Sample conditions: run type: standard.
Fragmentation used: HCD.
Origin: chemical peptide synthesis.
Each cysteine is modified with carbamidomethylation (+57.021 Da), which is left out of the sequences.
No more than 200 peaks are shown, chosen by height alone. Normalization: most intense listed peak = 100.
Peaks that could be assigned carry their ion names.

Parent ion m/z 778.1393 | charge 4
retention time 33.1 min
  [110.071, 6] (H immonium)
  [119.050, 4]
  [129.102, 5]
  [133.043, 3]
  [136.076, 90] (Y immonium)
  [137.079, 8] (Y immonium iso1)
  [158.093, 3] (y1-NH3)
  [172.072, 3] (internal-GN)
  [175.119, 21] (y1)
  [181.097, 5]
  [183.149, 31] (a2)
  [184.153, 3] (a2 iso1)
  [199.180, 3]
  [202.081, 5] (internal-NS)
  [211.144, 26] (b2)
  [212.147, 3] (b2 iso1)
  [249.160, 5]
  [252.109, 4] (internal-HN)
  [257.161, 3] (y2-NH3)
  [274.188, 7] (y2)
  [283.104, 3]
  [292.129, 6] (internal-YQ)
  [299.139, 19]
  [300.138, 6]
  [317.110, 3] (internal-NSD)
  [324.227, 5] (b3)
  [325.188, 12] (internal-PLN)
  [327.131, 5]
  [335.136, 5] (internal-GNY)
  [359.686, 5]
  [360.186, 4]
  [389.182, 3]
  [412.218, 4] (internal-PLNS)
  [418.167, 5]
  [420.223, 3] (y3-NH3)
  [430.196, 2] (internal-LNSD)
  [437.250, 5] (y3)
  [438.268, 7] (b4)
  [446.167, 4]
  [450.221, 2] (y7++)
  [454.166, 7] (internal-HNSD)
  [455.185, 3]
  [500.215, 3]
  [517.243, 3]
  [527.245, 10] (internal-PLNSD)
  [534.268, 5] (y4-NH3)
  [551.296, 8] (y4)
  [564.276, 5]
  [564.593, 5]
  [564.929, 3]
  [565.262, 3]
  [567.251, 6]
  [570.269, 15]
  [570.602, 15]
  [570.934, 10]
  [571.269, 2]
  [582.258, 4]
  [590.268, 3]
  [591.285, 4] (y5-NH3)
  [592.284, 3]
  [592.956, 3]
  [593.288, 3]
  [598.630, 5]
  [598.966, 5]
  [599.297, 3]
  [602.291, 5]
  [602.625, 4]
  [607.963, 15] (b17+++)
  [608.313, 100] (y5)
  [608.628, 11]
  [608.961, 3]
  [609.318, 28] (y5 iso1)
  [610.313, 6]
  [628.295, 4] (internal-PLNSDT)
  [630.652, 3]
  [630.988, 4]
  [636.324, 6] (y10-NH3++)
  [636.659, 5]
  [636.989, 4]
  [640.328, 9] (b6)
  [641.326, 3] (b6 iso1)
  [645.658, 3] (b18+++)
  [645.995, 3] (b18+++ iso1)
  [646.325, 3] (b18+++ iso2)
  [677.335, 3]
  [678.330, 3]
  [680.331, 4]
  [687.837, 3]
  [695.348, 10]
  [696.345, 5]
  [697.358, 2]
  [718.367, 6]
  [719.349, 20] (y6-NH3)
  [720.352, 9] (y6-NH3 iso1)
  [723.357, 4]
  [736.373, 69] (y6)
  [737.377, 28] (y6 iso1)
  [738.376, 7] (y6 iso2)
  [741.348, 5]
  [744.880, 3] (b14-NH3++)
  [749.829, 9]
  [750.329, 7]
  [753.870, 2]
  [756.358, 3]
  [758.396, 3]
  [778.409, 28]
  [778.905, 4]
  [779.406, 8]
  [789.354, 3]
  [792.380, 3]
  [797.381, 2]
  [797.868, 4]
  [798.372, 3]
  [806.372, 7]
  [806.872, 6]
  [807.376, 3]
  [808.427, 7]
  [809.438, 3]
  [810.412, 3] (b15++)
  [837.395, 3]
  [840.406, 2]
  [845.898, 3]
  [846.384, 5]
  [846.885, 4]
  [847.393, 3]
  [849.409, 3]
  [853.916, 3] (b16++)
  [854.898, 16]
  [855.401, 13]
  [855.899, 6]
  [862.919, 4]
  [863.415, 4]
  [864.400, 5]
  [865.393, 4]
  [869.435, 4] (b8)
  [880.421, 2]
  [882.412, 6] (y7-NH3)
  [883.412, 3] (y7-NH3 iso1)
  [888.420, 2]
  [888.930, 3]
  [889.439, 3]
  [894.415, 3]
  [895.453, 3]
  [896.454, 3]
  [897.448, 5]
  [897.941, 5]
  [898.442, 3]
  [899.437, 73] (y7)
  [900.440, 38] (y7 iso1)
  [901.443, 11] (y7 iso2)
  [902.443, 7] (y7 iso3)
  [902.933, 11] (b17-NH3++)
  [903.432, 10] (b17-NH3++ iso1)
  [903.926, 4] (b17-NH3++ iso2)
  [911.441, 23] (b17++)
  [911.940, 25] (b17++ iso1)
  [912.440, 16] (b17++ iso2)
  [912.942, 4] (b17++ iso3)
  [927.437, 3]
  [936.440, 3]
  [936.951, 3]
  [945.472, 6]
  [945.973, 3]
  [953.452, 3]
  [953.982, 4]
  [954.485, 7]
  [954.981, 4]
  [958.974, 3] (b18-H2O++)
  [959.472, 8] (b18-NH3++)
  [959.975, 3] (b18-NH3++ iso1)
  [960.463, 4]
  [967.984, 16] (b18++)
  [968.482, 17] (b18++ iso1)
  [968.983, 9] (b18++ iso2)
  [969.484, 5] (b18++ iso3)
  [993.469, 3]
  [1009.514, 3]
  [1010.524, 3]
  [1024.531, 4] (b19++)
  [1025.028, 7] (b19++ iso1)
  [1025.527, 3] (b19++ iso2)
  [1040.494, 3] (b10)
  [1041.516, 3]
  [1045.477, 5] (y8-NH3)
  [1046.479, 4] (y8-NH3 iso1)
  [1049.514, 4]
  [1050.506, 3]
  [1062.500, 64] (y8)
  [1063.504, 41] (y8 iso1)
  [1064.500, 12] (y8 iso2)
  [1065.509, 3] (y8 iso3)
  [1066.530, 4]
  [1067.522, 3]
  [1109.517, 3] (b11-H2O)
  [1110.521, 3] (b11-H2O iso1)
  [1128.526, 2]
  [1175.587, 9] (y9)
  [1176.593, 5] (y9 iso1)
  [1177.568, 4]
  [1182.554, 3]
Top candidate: IPLNSDTQGNSIKHNSDLIYYQGNYVR
Estimated confidence: confident
Calculated mass: 3108.5265 Da
Error: +0.5 ppm
Intensity explained: 66%
Cleavages seen: 18 of 26